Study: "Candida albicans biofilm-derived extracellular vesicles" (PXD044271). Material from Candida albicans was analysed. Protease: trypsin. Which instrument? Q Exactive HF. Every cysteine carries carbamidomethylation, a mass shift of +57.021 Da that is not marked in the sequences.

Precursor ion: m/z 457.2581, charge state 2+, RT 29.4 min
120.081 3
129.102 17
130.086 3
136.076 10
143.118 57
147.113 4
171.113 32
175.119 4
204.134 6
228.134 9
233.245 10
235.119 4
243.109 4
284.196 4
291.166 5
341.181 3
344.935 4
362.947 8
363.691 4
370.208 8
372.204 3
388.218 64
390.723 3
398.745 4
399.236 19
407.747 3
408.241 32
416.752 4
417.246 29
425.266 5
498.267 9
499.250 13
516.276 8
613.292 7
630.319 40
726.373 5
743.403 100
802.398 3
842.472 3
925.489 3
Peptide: AVLNQPSGK [99%]
Elemental formula: C39H68N12O13
Calculated monoisotopic mass: 912.5029 Da
Mass error: -1.3 ppm
Matched intensity: 73%
Bonds covered: 8 of 8
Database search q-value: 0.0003
Peaks accounted for:
147.113: y(1)
204.134: y(2)
291.166: y(3)
388.218: y(4)
516.276: y(5)
630.319: y(6)
743.403: y(7)
372.204: y(7)²⁺
842.472: y(8)
171.113: b(2)
284.196: b(3)
129.102: y(1)-H2O
130.086: y(1)-NH3
370.208: y(4)-H2O
498.267: y(5)-H2O
499.250: y(5)-NH3
613.292: y(6)-NH3
726.373: y(7)-NH3
363.691: y(7)-NH3²⁺
143.118: a(2)
228.134: internal LN
243.109: internal NQ